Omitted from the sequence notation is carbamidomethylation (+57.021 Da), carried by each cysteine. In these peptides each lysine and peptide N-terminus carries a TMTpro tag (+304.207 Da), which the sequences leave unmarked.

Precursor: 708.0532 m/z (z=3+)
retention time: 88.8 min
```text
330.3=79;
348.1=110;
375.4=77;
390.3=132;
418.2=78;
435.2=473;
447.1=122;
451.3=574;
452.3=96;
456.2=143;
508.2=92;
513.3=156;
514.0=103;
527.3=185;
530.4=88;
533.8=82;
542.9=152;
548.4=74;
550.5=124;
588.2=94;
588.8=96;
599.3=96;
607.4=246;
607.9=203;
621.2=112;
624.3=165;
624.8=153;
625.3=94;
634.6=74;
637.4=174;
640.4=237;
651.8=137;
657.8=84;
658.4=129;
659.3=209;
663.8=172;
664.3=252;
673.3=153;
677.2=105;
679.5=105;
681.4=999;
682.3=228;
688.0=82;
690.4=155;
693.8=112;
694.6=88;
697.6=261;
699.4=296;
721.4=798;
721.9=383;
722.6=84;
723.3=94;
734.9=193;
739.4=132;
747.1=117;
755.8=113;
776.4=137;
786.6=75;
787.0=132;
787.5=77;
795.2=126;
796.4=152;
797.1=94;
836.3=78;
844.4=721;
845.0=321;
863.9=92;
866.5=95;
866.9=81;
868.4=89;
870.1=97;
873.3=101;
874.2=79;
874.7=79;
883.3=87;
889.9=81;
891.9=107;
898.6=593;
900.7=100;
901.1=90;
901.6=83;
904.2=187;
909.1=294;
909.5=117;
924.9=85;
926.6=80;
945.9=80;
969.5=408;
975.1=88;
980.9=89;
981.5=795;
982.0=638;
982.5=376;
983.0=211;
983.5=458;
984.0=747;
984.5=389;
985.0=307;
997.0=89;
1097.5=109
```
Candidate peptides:
  AKFEELN(deam)MDLFR, 0.99
PTMs: deamidation on N7; Chemical formula: C84[13C]14H154N18[15N]4O27S; Calculated monoisotopic mass: 2121.1426 Da; Precursor error: -2.3 ppm; Share of listed intensity explained: 21%; Bond coverage: 7 of 11; From protein: Endoplasmic reticulum chaperone BiP (HSPA5, P11021); Residues: 325-336; Protein's organism: Homo sapiens; Precursor neutral mass: 2121.138 Da; Order not fixed by the main ion series: A1-K2, F3-E5, F11-R12
Labelled peaks: 435.2 y3; 681.4 y5; 796.4 y6; 909.5 y7; 657.8 y10++; 663.8 b6++; 721.4 b7++; 787.0 b8++; 844.4 b9++; 901.1 b10++; 418.2 y3-NH3; 682.3 y5 isotope

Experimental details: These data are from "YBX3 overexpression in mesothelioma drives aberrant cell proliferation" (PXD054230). The sample under study is from Homo sapiens. Conditions of this sample: material: cultured cells; mixed conditions: mesothelioma patient-derived cell lines 7T, 8T, 13T and healthy primary control cells. Peptides were generated by digestion with trypsin. Setup: Orbitrap Fusion Lumos, CID. Fragment tolerance: 0.5 m/z.